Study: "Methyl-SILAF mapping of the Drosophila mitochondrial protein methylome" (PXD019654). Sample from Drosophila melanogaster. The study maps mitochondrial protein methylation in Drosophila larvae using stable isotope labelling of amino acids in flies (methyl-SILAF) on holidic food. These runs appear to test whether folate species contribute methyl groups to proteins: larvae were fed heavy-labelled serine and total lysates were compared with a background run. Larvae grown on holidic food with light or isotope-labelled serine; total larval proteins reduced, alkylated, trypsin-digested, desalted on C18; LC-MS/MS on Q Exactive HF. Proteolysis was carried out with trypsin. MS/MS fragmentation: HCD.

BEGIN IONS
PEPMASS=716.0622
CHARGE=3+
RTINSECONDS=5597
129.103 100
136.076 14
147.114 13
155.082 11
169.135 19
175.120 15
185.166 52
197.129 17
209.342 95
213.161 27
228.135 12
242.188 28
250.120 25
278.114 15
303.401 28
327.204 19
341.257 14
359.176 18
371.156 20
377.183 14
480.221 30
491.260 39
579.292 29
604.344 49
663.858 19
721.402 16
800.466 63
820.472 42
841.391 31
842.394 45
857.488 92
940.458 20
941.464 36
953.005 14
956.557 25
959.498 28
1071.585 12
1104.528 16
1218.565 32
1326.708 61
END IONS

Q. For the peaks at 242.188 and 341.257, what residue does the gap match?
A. gap=99.069; residue=valine (V); residue mass=99.068

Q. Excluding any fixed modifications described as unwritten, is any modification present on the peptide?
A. Yes: deamidation on N4.

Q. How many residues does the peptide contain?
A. It has 22 residues.

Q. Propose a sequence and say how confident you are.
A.
1. LKVN(+0.98)AGHVPGTDVGPVISAASR	90%

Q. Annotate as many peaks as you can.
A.
175.12,y(1)
491.26,y(5)
604.34,y(6)
800.47,y(8)
857.49,y(9)
956.56,y(10)
1071.59,y(11)
1326.71,y(14)
663.86,y(14)^2
953.01,y(20)^2
242.19,b(2)
341.26,b(3)
721.40,b(7)
820.47,b(8)
371.16,int PGTD